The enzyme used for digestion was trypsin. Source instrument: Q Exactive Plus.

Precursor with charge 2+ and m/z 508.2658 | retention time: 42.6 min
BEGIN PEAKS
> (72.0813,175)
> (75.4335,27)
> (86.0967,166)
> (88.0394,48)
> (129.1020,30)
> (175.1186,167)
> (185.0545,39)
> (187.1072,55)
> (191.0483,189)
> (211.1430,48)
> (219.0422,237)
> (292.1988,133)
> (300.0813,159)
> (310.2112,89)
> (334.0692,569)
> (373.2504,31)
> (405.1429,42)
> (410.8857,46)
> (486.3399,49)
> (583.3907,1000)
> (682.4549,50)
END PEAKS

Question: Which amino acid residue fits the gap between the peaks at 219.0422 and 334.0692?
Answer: The two peaks differ by 115.0270; this matches aspartate (D), residue mass 115.0269.

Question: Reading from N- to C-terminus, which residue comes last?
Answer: Arginine, i.e. R.

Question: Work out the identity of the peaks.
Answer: 583.3907 y(5), 334.0692 b(3), 219.0422 b(2), 191.0483 a(2), 72.0813 imm V, 175.1186 y(1), 86.0967 imm L/I, 292.1988 y(5)^2, 310.2112 int. VPL, 682.4549 y(6), 486.3399 y(4), 88.0394 a(1), 211.1430 int. PL, 373.2504 y(3)

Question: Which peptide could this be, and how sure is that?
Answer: DCDVPLVVR
Match confidence: secure

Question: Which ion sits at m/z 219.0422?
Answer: What appears at m/z 219.0422 is b(2), namely the first 2 residues (DC), charge 1+.

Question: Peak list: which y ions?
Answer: y1, y3, y4, y5 and y6.

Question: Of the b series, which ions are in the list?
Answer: b2 and b3.